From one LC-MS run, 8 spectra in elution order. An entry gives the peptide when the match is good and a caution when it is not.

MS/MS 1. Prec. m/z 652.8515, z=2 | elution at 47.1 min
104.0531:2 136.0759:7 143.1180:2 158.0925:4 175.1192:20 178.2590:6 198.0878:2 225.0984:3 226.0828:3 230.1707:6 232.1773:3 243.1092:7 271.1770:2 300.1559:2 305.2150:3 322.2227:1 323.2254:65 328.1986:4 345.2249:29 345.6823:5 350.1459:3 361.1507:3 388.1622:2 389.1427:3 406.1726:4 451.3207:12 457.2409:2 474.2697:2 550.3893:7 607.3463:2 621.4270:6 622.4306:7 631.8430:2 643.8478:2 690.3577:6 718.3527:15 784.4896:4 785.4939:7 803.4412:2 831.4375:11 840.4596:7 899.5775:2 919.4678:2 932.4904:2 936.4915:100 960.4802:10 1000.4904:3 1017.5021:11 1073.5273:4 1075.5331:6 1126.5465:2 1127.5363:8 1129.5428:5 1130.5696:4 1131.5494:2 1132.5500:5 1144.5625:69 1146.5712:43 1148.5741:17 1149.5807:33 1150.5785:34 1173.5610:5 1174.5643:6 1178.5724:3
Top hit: [+304.2071]-C[+57.0215]N[-17.0265]GVLEGIR 70% / none of these 30%
Interpreted peaks: 158.0925 [y1-NH3]; 175.1192 [y1]; 271.1770 [y2-NH3]; 305.2150 [whole tag]; 328.1986 [y3-NH3]; 345.2249 [y3]; 457.2409 [y4-NH3]; 474.2697 [y4]; 643.8478 [parent-H2O(2+)]; 690.3577 [a4]; 718.3527 [b4]; 803.4412 [a5]; 831.4375 [b5]; 840.4596 [y8]; 932.4904 [a6]; 960.4802 [b6]; 1017.5021 [b7]

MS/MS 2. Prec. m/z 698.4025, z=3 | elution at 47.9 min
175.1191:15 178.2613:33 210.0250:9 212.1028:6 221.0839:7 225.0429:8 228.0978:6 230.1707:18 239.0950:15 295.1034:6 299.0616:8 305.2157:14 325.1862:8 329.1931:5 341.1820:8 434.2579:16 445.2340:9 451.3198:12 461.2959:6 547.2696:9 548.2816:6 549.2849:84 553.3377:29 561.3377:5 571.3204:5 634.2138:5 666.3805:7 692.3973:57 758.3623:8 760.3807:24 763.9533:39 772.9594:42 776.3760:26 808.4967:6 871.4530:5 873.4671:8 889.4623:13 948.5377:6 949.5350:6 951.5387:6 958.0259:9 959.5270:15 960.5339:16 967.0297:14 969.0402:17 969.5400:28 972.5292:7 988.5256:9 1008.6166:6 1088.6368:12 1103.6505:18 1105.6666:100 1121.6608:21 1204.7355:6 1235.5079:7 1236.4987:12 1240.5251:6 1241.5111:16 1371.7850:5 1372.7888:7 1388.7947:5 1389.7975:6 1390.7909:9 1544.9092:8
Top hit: [+304.2071]-EDP[+15.9949]NLVPSISNK[+304.2071]R 75% / none of these 25%
Interpreted peaks: 175.1191 [y1]; 228.0978 [int P[+15.9949]N]; 305.2157 [whole tag]; 341.1820 [int P[+15.9949]NL]; 434.2579 [b1]; 461.2959 [y5(2+)]; 549.2849 [b2]; 553.3377 [y7(2+)]; 692.3973 [parent-H2O(3+)]; 758.3623 [b4-H2O]; 763.9533 [y11-H2O(2+)]; 772.9594 [y11(2+)]; 776.3760 [b4]; 808.4967 [y4]; 871.4530 [b5-H2O]; 889.4623 [b5]; 960.5339 [a6]; 988.5256 [b6]; 1008.6166 [y6]; 1088.6368 [y7-NH3]; 1105.6666 [y7]; 1204.7355 [y8]; 1544.9092 [y11]

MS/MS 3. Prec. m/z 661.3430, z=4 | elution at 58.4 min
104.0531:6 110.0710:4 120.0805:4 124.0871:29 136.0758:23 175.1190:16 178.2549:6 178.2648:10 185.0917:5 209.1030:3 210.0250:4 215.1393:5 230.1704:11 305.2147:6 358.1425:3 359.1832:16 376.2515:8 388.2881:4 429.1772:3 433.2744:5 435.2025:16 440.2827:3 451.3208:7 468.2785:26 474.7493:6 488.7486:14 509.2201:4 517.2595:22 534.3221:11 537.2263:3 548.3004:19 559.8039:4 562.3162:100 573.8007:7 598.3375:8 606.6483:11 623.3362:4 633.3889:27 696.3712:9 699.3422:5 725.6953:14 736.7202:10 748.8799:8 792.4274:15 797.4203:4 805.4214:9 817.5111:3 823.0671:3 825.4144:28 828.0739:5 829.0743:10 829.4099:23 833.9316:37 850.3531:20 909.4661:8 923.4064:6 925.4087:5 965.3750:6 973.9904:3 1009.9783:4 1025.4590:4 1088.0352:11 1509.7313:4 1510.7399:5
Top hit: no reliable match

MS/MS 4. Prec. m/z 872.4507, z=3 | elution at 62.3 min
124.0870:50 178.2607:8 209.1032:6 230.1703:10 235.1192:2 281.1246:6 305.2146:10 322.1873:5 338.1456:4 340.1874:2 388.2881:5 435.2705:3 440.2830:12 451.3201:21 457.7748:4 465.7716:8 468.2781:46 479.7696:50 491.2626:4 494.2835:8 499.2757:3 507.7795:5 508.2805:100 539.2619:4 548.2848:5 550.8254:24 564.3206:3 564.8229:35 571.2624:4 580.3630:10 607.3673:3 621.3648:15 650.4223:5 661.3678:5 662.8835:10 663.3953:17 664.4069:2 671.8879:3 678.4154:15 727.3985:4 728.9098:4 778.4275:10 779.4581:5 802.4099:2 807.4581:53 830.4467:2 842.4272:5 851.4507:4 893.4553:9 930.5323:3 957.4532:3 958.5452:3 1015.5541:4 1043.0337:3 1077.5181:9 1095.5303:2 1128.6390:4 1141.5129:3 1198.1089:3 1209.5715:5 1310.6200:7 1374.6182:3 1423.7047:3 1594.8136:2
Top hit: [+304.2071]-YPIEHSIITNWDDM[+15.9949]EK[+304.2071] 75% / none of these 25%
Interpreted peaks: 305.2146 [whole tag]; 340.1874 [int PIE]; 440.2830 [a1]; 451.3201 [y1]; 468.2781 [b1]; 580.3630 [y2]; 650.4223 [a3]; 663.3953 [y3-CH4SO]; 678.4154 [b3]; 727.3985 [y3]; 778.4275 [y4-CH4SO]; 779.4581 [a4]; 807.4581 [b4]; 842.4272 [y4]; 893.4553 [y5-CH4SO]; 957.4532 [y5]

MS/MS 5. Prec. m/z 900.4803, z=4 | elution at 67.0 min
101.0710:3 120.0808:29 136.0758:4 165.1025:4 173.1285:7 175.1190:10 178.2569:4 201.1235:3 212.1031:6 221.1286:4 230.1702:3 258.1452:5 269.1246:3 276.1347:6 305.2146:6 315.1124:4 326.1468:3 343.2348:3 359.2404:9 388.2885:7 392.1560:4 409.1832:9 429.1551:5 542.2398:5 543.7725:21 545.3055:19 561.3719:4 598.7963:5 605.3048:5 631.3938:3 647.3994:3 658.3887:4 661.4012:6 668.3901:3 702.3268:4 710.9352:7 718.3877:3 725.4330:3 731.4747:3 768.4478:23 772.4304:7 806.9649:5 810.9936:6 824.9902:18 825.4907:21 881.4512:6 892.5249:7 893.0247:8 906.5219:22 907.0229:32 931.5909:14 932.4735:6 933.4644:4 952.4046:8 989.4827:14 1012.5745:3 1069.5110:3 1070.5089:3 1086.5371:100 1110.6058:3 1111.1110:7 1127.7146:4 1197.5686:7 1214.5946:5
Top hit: SIGIQK[+304.2071]PVGHVDIYPNGGTFQPGC[+57.0215]NIGEAIR 99%
Chemical formula: C153[13C]7H253N43[15N]2O47S
Interpreted peaks: 101.0710 [imm. Q]; 120.0808 [imm. F]; 136.0758 [imm. Y]; 173.1285 [a2]; 175.1190 [y1]; 201.1235 [b2]; 212.1031 [int PN]; 258.1452 [b3]; 269.1246 [int PNG]; 276.1347 [int FQ]; 305.2146 [whole tag]; 315.1124 [int PGC[+57.0215]]; 326.1468 [int PNGG]; 359.2404 [y3]; 409.1832 [int GHVD]; 429.1551 [int PGC[+57.0215]N]; 542.2398 [int PGC[+57.0215]NI]; 543.7725 [y10(2+)]; 545.3055 [y5]; 561.3719 [int QK[+304.2071]]; 598.7963 [y11-H2O(2+)]; 605.3048 [int PVGHVD]; 658.3887 [y6]; 661.4012 [b10(2+)]; 710.9352 [b11(2+)]; 731.4747 [int GIQK[+304.2071]]; 768.4478 [b12(2+)]; 772.4304 [y7]; 824.9902 [b13(2+)]; 825.4907 [b13(2+) 13C]; 906.5219 [b14(2+)]; 907.0229 [b14(2+) 13C]; 931.5909 [b6]; 989.4827 [y9]; 1069.5110 [y10-NH3]; 1070.5089 [y10-NH3 13C]; 1086.5371 [y10]; 1110.6058 [b19-H2O(2+)]; 1111.1110 [b19-NH3(2+)]; 1127.7146 [b8]; 1197.5686 [y11-NH3]; 1214.5946 [y11]

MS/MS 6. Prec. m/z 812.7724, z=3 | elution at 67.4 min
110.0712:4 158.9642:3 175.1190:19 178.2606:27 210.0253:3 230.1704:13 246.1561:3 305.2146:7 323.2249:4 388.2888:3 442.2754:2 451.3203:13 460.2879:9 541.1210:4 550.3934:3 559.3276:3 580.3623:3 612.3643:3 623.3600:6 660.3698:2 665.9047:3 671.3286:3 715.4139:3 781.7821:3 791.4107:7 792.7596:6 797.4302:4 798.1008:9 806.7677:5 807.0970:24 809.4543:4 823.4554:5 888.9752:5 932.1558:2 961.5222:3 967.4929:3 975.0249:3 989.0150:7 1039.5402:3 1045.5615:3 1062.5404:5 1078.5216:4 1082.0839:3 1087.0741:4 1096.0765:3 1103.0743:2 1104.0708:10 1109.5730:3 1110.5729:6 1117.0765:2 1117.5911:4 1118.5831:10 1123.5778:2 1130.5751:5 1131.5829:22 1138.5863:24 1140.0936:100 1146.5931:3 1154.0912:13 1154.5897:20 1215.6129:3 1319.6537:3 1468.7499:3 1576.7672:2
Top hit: [+304.2071]-K[+304.2071]TQEQLASEMAELTAR with a sodium ion in place of a proton (+21.982 Da) (unlocalised) 90%
Interpreted peaks: 175.1190 [y1]; 246.1561 [y2]; 305.2146 [whole tag]; 442.2754 [y4-H2O]; 460.2879 [y4]; 559.3276 [b4(2+)]; 623.3600 [b5(2+)]; 660.3698 [y6]; 715.4139 [b7(2+)]; 791.4107 [y7]; 806.7677 [parent-H2O(3+)]; 807.0970 [parent-NH3(3+)]; 823.4554 [b9(2+)]; 888.9752 [b10(2+)]; 989.0150 [b12(2+)]; 1045.5615 [b13(2+)]; 1078.5216 [y10]; 1087.0741 [b14-H2O(2+)]; 1096.0765 [b14(2+)]; 1319.6537 [y12]

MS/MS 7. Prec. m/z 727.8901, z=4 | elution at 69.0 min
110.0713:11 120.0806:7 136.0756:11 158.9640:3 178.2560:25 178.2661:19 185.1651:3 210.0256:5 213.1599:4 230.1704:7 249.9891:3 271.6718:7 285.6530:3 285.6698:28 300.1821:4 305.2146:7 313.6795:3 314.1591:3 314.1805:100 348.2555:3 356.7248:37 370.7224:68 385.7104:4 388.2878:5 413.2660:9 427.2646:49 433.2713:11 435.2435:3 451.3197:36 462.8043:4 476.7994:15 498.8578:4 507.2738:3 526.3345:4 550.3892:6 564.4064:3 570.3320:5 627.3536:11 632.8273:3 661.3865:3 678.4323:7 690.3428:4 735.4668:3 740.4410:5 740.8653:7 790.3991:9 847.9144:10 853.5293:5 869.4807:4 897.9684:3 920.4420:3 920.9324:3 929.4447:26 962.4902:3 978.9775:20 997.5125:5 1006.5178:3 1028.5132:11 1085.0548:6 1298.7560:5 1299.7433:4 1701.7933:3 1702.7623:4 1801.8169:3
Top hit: [+304.2071]-GAHGIIVVYDVTDQESYANVK[+304.2071], carrying a sodium ion in place of a proton (+21.982 Da) at an undetermined site 90%
Interpreted peaks: 110.0713 [imm. H]; 136.0756 [imm. Y]; 185.1651 [int IV-CO]; 213.1599 [int IV]; 285.6698 [b3(2+)]; 305.2146 [whole tag]; 314.1805 [b4(2+)]; 370.7224 [b5(2+)]; 427.2646 [b6(2+)]; 433.2713 [b2]; 451.3197 [y1]; 476.7994 [b7(2+)]; 526.3345 [b8(2+)]; 550.3892 [y2]; 570.3320 [b3]; 627.3536 [b4]; 690.3428 [y9(2+)]; 735.4668 [y4]; 740.4410 [b5]; 740.8653 [y10(2+)]; 790.3991 [y11(2+)]; 847.9144 [y12(2+)]; 853.5293 [b6]; 897.9684 [b14(2+)]; 920.4420 [y13-H2O(2+)]; 920.9324 [y13-NH3(2+)]; 929.4447 [y13(2+)]; 962.4902 [b15(2+)]; 978.9775 [y14(2+)]; 1028.5132 [y15(2+)]; 1085.0548 [y16(2+)]

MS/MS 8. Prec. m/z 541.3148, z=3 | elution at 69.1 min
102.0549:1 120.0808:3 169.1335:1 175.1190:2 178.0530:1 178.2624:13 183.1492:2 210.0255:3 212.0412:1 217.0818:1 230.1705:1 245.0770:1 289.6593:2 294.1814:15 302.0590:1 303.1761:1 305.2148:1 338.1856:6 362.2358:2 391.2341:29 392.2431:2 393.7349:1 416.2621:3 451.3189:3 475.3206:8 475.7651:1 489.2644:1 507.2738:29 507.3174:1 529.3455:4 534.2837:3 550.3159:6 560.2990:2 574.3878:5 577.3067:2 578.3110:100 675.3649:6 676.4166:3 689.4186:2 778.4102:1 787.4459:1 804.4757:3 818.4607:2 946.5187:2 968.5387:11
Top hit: [+304.2071]-GIVN[+0.9840]EQFLLQR 90%
Chemical formula: C67[13C]7H121N17[15N]2O21
Interpreted peaks: 102.0549 [imm. E]; 120.0808 [imm. F]; 175.1190 [y1]; 303.1761 [y2]; 305.2148 [whole tag]; 362.2358 [b1]; 416.2621 [y3]; 475.3206 [b2]; 529.3455 [y4]; 574.3878 [b3]; 676.4166 [y5]; 689.4186 [b4]; 787.4459 [y6-NH3]; 804.4757 [y6]; 818.4607 [b5]; 946.5187 [b6]

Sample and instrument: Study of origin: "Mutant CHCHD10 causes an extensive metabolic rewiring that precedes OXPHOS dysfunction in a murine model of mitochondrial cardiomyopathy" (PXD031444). Material from Mus musculus was analysed. The enzyme used for digestion was trypsin. Spectra from Orbitrap Fusion Lumos, fragmentation method HCD.